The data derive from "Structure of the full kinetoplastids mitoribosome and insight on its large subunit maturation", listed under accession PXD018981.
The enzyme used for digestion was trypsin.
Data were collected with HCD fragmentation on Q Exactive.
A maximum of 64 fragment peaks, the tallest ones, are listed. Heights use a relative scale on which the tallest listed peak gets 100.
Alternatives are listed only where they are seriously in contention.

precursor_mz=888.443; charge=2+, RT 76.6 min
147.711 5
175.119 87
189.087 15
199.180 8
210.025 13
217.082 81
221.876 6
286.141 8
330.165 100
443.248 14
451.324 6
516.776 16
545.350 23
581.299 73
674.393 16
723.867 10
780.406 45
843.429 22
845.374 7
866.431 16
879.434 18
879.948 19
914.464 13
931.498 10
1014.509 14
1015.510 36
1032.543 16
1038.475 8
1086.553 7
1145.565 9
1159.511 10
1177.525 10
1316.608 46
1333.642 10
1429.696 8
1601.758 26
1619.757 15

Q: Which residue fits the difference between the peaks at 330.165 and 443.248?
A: The separation is 113.083, consistent with leucine or isoleucine (L/I) at residue mass 113.084.

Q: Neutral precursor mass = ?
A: 1774.871 Da, where the mass equals 2 times (m/z − 1.00728).

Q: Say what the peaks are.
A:
175.119  y1
189.087  a2
217.082  b2
286.141  internal-LGD
330.165  b3
443.248  b4
516.776  y9²⁺
545.350  y4
581.299  y10²⁺
674.393  y5
723.867  y13²⁺
780.406  y14²⁺
843.429  y7-NH3
845.374  b8
879.434  p-H2O²⁺
914.464  y8-NH3
931.498  y8
1015.510  y9-NH3
1032.543  y9
1316.608  y12-NH3
1333.642  y12
1429.696  y13-NH3
1601.758  b15

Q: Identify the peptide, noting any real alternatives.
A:
- SELLGDETAGEETIRR: 99%

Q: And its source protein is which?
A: Uncharacterized protein (LtaPh_3665300, A0A640L1S8, Leishmania tarentolae), residues 136 to 151.